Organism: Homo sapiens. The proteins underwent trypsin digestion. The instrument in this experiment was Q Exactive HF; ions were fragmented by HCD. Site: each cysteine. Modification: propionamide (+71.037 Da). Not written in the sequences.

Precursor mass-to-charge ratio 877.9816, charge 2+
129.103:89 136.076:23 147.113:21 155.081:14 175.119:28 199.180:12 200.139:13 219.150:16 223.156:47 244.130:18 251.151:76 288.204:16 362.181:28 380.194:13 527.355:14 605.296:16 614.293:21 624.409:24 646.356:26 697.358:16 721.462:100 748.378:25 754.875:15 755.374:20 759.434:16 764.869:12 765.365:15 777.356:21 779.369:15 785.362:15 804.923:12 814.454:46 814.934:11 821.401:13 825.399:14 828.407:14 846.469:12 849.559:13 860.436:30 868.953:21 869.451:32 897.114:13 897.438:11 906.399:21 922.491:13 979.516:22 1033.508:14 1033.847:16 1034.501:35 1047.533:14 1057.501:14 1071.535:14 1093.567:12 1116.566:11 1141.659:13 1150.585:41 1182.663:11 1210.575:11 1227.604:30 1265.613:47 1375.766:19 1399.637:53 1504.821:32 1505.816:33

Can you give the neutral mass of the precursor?
1753.949 Da, i.e. (m/z − 1.00728) × 2.

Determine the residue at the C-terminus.
Lysine (K)

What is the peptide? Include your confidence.
HLESFYEKPPPGLIK
Posterior probability: 99%
Other possibilities: none

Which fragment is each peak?
129.103,y1-H2O
136.076,immonium Y
147.113,y1
223.156,a2
251.151,b2
362.181,b3-H2O
380.194,b3
527.355,y5
614.293,b5
624.409,y6
721.462,y7
748.378,b13++
777.356,b6
804.923,b14++
849.559,y8
906.399,b7
1034.501,b8
1141.659,y10
1210.575,b10-H2O
1375.766,y12
1504.821,y13
1505.816,y13 13C

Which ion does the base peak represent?
That peak, m/z 721.462, is y7: the last 7 residues (PPPGLIK), charge 1+.

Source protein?
Retinitis pigmentosa 9 protein (RP9, Q8TA86), residues 47 to 61.

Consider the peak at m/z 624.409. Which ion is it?
The peak at m/z 624.409 is the ion y6, which here means the last 6 residues (PPGLIK), charge 1+.

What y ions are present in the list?
y1, y5, y6, y7, y8, y10, y12 and y13.